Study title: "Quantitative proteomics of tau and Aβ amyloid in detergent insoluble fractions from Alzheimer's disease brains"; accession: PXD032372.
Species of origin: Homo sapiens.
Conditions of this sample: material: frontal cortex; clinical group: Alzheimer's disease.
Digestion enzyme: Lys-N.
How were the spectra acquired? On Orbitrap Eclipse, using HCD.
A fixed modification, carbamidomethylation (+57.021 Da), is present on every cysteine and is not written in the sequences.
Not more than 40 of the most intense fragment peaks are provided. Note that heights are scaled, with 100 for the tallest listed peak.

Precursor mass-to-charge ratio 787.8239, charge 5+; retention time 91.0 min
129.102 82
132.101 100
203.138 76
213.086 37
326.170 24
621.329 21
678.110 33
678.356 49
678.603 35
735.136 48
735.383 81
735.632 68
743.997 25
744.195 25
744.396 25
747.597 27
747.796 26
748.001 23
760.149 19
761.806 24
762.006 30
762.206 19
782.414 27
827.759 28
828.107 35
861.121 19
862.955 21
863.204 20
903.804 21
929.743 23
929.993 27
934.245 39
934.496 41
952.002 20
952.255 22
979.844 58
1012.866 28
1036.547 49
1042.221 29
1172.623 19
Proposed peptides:
  KIHEEEVRELQEQLARQQVHVELDVAKPDLTAAL (low)
Observed mass: 3934.083 Da
Annotated peaks:
129.102 82 ?
132.101 100 y1
203.138 76 y2
213.086 37 ?
326.170 24 internal PDL
621.329 21 ?
678.110 33 ?
678.356 49 ?
678.603 35 ?
735.136 48 ?
735.383 81 ?
735.632 68 ?
743.997 25 ?
744.195 25 ?
744.396 25 ?
747.597 27 ?
747.796 26 ?
748.001 23 ?
760.149 19 ?
761.806 24 ?
762.006 30 ?
762.206 19 y33^5+
782.414 27 ?
827.759 28 b20^3+
828.107 35 ?
861.121 19 ?
862.955 21 ?
863.204 20 ?
903.804 21 b22^3+
929.743 23 ?
929.993 27 ?
934.245 39 ?
934.496 41 ?
952.002 20 ?
952.255 22 ?
979.844 58 b24^3+
1012.866 28 b25^3+
1036.547 49 b26^3+
1042.221 29 ?
1172.623 19 b19^2+